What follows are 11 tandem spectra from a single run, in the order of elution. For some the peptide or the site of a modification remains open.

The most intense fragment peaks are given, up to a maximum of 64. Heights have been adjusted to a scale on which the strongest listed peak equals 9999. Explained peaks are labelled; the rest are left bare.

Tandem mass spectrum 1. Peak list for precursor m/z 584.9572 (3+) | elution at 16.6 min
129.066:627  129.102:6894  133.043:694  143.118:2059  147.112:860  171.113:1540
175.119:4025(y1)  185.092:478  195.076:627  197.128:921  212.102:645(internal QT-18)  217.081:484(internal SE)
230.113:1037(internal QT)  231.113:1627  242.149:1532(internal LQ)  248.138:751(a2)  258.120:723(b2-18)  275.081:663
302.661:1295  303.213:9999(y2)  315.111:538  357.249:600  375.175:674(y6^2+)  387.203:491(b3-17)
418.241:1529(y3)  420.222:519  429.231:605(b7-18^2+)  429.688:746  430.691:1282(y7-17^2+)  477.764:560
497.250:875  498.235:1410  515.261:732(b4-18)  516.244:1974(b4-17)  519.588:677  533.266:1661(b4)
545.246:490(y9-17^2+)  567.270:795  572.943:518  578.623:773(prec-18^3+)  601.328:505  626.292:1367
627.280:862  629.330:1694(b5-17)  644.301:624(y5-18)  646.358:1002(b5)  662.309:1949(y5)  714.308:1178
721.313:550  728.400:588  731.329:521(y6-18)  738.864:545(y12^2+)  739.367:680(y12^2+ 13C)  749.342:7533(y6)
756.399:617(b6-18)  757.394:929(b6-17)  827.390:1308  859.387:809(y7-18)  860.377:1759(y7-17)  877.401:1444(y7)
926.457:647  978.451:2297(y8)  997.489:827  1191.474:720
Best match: QFKELQTQSEDDKR picked at isotope +1 - very high, 99%
Modifications: none
Bond coverage: 10 of 13
Taxon: Echinococcus multilocularis

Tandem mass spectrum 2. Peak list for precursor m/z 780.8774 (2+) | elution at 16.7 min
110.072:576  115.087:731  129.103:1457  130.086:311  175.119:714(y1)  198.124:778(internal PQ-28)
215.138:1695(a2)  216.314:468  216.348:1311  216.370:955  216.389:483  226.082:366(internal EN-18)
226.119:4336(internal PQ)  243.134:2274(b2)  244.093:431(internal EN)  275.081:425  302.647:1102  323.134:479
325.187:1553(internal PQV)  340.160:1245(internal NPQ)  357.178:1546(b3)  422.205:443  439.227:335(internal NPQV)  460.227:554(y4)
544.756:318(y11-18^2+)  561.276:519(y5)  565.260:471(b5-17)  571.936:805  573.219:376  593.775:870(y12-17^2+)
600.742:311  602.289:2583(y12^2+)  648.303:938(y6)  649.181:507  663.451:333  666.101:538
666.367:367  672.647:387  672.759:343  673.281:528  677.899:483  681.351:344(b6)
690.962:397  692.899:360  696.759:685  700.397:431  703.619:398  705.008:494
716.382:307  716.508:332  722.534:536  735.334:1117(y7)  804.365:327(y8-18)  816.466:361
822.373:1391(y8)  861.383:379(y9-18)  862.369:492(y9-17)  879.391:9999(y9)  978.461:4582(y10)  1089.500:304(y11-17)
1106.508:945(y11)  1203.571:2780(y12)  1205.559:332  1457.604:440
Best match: LENPQVGSSSTGNNR picked at isotope +1 - very high, 99%
Modifications: none
Bond coverage: 11 of 14
Taxon: Echinococcus multilocularis

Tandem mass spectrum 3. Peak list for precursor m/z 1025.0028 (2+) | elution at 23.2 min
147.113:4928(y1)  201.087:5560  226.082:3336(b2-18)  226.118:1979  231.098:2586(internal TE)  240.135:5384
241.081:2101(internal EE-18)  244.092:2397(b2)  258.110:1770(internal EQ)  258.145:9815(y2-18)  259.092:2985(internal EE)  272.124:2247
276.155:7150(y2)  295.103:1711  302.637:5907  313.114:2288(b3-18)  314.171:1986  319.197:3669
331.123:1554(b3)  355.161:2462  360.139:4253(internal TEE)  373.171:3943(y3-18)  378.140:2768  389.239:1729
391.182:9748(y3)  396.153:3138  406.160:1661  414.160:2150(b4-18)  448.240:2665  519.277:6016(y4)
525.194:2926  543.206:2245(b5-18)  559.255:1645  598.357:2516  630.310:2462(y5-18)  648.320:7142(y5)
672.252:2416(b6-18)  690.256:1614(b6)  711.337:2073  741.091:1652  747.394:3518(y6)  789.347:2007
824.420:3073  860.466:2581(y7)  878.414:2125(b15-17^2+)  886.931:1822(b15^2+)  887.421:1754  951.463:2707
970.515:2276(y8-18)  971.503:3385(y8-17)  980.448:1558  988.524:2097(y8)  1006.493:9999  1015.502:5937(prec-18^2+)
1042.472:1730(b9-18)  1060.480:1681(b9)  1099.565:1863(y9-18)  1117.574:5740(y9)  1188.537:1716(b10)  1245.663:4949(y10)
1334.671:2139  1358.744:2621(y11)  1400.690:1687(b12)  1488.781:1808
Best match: ENSTEELKEQLVEKDEK picked at isotope +1 - very high, 99%
Modifications: none
Bond coverage: 13 of 16
Taxon: Echinococcus multilocularis

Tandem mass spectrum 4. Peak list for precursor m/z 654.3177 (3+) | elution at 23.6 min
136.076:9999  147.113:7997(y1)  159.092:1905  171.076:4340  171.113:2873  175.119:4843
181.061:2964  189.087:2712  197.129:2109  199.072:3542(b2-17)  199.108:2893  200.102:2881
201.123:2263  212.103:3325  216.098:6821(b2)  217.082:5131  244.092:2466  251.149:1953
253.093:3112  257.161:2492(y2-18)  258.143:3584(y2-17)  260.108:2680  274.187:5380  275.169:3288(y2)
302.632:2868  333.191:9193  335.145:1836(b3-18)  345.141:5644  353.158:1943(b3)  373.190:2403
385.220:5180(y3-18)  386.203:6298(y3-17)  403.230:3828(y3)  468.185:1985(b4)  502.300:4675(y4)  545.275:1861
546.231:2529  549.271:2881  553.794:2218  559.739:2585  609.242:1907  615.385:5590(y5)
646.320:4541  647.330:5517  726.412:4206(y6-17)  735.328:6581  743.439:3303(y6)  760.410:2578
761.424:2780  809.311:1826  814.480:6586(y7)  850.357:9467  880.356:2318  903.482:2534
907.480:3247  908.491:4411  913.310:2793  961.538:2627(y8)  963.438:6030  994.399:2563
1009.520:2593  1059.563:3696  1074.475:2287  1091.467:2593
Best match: SQHDKNC[Carbamidomethyl]EFAQLVQQK picked at isotope +1 - very high, 99%
Modifications: carbamidomethylation on C7
Bond coverage: 11 of 15
Taxon: Echinococcus multilocularis

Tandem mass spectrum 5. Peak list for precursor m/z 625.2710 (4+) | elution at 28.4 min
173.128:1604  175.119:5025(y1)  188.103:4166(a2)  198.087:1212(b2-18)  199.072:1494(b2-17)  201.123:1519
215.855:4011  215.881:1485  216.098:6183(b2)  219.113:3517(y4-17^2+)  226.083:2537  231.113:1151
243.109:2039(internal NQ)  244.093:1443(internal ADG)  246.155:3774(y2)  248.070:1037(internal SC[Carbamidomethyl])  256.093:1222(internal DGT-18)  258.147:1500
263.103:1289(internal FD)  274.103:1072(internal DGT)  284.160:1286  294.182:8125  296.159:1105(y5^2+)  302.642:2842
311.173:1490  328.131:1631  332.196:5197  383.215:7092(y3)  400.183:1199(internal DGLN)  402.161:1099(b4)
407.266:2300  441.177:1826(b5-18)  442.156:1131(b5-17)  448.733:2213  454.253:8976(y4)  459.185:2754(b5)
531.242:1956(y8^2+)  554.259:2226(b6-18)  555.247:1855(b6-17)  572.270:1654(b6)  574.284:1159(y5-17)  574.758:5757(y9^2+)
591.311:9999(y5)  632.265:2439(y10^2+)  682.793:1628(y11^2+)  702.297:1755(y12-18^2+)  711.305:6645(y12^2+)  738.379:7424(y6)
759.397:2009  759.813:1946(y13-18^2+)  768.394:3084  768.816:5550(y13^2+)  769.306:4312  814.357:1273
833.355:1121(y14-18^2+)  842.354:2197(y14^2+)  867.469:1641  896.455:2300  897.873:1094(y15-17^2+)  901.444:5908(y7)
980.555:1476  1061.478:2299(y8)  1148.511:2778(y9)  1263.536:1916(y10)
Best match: NTADGLNQFDGTDSC[Carbamidomethyl]YFHAHAR picked at isotope +1 - very high, 99%
Modifications: carbamidomethylation on C15
Bond coverage: 18 of 21
Taxon: Echinococcus multilocularis

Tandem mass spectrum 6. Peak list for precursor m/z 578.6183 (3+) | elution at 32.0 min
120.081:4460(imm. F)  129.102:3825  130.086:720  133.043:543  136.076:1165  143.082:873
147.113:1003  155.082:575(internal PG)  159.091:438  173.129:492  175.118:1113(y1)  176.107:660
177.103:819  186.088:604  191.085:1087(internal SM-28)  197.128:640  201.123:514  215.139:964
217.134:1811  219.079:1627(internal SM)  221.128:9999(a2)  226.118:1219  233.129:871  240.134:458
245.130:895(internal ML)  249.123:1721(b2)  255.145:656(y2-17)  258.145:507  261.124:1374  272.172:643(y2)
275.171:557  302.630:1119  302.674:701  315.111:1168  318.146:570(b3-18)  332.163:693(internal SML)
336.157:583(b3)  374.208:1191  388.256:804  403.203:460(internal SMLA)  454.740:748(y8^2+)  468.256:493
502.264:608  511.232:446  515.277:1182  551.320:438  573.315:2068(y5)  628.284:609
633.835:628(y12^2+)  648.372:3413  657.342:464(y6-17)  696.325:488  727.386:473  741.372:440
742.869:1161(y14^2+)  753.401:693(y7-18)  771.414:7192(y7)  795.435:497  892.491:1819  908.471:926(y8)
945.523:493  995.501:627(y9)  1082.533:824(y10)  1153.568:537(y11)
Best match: TFSMLASSHPTPGFPR picked at isotope +1 - high, 90%
Modifications: none
Bond coverage: 11 of 15
Taxon: Echinococcus multilocularis

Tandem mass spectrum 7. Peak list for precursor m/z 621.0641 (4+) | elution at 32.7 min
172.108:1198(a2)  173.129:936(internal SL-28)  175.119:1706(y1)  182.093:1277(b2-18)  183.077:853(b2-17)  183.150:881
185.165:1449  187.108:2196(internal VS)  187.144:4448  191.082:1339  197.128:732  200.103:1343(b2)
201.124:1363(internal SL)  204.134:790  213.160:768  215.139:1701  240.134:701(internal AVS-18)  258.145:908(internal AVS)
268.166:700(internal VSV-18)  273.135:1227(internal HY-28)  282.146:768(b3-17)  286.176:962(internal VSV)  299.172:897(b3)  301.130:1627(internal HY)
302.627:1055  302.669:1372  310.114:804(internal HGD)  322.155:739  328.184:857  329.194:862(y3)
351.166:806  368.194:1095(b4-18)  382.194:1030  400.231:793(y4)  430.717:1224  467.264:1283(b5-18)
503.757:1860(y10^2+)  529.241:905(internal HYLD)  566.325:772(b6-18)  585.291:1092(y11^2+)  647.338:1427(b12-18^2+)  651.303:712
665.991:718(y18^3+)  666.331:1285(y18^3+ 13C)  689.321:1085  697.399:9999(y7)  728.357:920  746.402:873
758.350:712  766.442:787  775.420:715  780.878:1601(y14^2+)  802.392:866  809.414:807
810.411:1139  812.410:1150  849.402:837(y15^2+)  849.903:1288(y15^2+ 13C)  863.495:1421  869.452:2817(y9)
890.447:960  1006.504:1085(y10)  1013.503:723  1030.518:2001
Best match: QAVSVVAQHYLDYHGDPSLAGPR picked at isotope +1 - very high, 99%
Modifications: none
Bond coverage: 12 of 22
Taxon: Echinococcus multilocularis

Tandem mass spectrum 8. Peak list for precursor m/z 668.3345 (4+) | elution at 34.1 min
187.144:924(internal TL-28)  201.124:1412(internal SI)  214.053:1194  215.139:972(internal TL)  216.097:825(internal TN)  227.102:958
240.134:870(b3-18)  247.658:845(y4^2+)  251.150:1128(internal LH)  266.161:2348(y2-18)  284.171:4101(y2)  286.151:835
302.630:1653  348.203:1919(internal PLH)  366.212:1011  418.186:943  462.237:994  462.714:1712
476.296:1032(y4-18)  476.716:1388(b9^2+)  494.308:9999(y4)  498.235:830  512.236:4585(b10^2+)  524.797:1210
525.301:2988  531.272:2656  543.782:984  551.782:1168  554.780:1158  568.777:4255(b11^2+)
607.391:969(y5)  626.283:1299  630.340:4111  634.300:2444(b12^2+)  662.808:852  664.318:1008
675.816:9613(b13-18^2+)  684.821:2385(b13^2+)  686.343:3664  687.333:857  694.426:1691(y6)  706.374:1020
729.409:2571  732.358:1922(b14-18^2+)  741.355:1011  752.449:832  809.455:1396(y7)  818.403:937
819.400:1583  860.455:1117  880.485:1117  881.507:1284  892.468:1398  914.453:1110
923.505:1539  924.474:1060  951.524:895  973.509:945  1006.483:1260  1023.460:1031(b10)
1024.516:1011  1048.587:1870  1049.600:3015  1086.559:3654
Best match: VSAYHEAGHALMTLYTNDSIPLHK picked at isotope +2 - low, 60%; or VSAYHEAGHALMTLYTN[Deamidated]DSIPLHK picked at isotope +1 - very low, 35%
Taxon: Echinococcus multilocularis

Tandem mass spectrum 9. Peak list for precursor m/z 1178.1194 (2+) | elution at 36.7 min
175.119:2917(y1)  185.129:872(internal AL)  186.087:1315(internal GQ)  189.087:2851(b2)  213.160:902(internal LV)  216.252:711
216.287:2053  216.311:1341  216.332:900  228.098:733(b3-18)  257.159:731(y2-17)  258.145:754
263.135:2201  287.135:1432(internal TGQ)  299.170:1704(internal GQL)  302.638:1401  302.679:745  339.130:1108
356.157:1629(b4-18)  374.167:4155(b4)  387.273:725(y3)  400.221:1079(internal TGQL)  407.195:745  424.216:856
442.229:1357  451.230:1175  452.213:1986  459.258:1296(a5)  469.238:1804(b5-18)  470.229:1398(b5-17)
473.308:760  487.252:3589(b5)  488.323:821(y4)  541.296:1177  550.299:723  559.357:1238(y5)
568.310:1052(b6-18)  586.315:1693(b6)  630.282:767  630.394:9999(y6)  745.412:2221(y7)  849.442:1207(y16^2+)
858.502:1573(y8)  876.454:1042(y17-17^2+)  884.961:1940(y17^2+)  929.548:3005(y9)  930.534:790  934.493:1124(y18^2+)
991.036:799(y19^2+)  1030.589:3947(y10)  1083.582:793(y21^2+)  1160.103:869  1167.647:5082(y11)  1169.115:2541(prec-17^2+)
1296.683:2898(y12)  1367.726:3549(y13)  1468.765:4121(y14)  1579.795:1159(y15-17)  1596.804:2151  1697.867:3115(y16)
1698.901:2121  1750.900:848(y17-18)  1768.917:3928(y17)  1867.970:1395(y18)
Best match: STGQLVATQTAEHTALDAATLVR picked at isotope +1 - very high, 99%
Modifications: none
Bond coverage: 18 of 22
Taxon: Echinococcus multilocularis

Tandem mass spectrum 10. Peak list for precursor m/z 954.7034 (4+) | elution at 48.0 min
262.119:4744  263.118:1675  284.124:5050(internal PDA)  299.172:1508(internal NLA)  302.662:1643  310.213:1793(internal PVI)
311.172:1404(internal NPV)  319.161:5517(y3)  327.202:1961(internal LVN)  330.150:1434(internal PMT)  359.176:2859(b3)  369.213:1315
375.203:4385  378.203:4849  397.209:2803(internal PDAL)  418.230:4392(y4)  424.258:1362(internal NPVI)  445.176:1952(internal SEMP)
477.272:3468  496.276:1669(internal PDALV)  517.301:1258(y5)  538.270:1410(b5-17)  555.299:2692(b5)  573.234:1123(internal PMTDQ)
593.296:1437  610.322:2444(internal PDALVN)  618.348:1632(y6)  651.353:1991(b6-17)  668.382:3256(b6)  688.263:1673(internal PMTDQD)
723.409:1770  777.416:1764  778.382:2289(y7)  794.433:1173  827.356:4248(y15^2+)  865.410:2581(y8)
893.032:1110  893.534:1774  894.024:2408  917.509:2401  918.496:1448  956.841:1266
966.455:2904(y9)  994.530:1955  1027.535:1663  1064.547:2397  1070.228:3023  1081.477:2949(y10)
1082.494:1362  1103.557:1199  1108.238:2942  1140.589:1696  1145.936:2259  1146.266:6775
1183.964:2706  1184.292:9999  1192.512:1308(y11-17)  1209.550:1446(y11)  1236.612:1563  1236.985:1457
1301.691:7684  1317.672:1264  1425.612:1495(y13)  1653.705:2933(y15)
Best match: IMNPVITSYSEMPDALVNLAPMTDQDTSC[Carbamidomethyl]TVVDGK picked at isotope +3 - high, 85%
Modifications: carbamidomethylation on C29
Bond coverage: 14 of 34
Taxon: Echinococcus multilocularis

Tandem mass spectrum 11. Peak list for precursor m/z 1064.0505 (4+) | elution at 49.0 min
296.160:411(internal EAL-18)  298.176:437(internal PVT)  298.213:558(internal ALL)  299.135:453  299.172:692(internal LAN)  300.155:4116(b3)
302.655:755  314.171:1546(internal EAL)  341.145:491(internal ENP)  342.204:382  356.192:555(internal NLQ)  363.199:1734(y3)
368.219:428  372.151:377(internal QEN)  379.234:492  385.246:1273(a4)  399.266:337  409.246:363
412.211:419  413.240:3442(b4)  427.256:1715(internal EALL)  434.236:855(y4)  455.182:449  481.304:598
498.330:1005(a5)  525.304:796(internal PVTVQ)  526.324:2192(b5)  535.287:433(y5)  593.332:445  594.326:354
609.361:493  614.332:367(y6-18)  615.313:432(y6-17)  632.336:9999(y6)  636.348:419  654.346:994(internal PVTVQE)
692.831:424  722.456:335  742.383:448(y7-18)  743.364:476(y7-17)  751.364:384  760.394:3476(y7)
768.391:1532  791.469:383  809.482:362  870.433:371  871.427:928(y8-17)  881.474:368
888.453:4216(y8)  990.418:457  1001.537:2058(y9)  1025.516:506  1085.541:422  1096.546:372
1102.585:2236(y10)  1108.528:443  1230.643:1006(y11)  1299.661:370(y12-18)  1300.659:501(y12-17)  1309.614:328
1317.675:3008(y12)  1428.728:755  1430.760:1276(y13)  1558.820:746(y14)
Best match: VEALLPVTVQENPQDNSFTEALANLQISQTIQQPTATSR picked at isotope +1 - moderate, 80%

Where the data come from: Sample: Echinococcus multilocularis. Sample details: material: metacestode vesicle tissue; method: nanoLC C18, Q Exactive, data-dependent label-free. Proteins were subjected to digestion with trypsin. The peptide ions were fragmented by HCD.